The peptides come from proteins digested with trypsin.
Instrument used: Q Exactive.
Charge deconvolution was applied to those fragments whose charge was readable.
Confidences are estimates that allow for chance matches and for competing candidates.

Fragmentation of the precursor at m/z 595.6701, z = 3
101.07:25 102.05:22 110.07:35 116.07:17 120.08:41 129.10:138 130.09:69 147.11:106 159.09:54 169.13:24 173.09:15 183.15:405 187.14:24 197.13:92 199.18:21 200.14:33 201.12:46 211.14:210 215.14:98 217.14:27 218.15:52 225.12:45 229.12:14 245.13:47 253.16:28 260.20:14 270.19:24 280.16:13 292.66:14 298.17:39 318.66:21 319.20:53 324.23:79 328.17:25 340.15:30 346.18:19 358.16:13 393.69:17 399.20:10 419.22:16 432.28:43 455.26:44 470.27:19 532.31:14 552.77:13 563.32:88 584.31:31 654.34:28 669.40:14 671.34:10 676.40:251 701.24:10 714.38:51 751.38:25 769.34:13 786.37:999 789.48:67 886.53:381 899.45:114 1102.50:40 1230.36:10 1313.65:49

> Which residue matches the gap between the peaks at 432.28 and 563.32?
Peak-to-peak difference 131.04; matches methionine (M), residue mass 131.04.

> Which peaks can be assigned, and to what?
147.11: y1 +K
218.15: y2 +A
319.20: y3 +T
432.28: y4 +L
563.32: y5 +M
676.40: y6 +I
789.48: y7 +I
886.53: y8 +P
270.19: b2 +LR
470.27: b4 +AE
584.31: b5 +N
292.66: b5(2+)
671.34: b6 +S
786.37: b7 +D
393.69: b7(2+)
899.45: b8 +I
129.10: y1-H2O
130.09: y1-NH3
200.14: y2-H2O
201.12: y2-NH3
714.38: y13-NH3(2+)
253.16: b2-NH3
769.34: b7-NH3
173.09: internal-TA
183.15: internal-IP-CO
187.14: internal-LT-CO
197.13: internal-LT-H2O
211.14: internal-IP
215.14: internal-LT
217.14: internal-IM-CO
229.12: internal-DI
245.13: internal-IM
324.23: internal-IPI
328.17: internal-MLT-H2O
346.18: internal-MLT
455.26: internal-PIIM
669.40: internal-PIIMLT
102.05: imm. E

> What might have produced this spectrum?
LRAENSDIPIIMLTAK
Estimated probability: 99%

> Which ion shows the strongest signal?
mz=786.37; ion=b7; description=the first 7 residues (LRAENSD), charge 1+